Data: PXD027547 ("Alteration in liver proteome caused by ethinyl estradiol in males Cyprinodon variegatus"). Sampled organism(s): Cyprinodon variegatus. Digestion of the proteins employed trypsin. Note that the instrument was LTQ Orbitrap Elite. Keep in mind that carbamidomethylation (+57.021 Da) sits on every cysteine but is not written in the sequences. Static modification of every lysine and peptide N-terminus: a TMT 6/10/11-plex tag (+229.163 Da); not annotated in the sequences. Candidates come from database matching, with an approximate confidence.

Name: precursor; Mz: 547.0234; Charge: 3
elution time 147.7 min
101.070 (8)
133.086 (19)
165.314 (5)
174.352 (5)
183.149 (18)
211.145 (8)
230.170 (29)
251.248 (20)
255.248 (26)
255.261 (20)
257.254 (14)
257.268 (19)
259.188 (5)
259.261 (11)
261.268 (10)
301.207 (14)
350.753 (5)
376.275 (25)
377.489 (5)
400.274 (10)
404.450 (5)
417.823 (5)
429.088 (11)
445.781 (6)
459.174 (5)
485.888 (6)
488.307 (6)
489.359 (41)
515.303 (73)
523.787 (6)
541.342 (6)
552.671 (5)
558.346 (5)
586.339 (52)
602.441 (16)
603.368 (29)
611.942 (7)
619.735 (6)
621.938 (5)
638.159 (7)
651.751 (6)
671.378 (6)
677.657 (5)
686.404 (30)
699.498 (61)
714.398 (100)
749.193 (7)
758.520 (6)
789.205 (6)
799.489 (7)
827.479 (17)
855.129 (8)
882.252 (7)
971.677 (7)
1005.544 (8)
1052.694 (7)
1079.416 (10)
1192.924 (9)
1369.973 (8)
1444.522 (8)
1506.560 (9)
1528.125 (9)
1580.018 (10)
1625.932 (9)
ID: AVDAQILPLIK [secure, 99%]
PTMs: only the fixed ones
Error: -0.1 ppm
Cleavages seen: 10 of 10
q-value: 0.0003
Protein: Large ribosomal subunit protein eL6 (A0A3Q2EC37)
Protein positions: 223-233
Measured neutral mass: 1638.048 Da
Order not shown by the fragments: none
Peak labels:
101.070	Imm-Q
183.149	int. LP-CO
211.145	int. LP
230.170	cleaved tag
301.207	b1
376.275	y1
400.274	b2
489.359	y2
515.303	b3
541.342	parent-NH3^3
558.346	a4
586.339	b4
602.441	y3
686.404	a5
699.498	y4
714.398	b5
799.489	a6
827.479	b6